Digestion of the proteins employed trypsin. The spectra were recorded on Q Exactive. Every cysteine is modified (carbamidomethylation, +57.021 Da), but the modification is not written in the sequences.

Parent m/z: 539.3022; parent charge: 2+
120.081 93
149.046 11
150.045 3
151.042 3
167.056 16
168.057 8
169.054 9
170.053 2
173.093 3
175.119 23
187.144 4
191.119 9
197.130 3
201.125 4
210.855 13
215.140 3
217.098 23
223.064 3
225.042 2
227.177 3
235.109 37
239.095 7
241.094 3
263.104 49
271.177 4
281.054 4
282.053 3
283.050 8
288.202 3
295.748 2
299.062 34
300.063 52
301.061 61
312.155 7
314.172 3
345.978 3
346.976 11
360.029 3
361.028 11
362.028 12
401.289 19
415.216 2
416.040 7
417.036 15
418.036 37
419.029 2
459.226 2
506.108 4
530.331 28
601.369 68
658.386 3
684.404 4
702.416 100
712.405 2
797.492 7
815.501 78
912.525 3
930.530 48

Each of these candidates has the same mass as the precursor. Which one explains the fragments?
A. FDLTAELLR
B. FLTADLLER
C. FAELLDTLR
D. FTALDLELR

The answer is A. b and y ions matched: 9 for A, 3 for B, 3 for C and 4 for D.

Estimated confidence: 99%
Interpreted peaks:
175.119: y1
288.202: y2
401.289: y3
530.331: y4
601.369: y5
702.416: y6
815.501: y7
930.530: y8
263.104: b2
271.177: y2-17
684.404: y6-18
797.492: y7-18
912.525: y8-18
459.226: b4-18
235.109: a2
173.093: internal TA
187.144: internal LT-28
197.130: internal LT-18
215.140: internal LT
227.177: internal LL
314.172: internal AEL
120.081: F immonium